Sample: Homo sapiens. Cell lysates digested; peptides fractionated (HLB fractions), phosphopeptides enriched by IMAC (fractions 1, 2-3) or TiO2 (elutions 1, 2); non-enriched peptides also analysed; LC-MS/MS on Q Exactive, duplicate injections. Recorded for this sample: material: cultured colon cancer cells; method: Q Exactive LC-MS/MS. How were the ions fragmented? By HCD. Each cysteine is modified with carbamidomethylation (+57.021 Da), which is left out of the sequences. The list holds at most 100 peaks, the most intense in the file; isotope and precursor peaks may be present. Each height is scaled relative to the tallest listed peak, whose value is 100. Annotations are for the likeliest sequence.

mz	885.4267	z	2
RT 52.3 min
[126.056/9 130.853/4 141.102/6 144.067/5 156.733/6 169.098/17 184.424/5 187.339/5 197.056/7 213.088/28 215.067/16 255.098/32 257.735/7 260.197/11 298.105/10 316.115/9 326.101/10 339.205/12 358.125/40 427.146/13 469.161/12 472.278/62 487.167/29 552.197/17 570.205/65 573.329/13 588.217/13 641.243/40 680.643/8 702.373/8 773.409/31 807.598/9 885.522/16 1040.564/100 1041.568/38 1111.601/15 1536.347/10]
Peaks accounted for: y2+ = 260.20; y4+ = 472.28; y5+ = 573.33; y6+ = 702.37; y7+ = 773.41; y10+ = 1040.56; y11+ = 1111.60; a1+ = 144.07; internal APAV = 339.21; y10+ isotope = 1041.57
Proposed peptide: [Acetyl]-EWETAAPAVAETPDIK
Posterior probability: 90%
Modified residues: acetylation on the N-terminus
Molecular formula: C79H120N18O28
Theoretical neutral mass: 1768.8519 Da
Share of listed intensity explained: 40%
Species: Homo sapiens
Precursor neutral mass: 1768.839 Da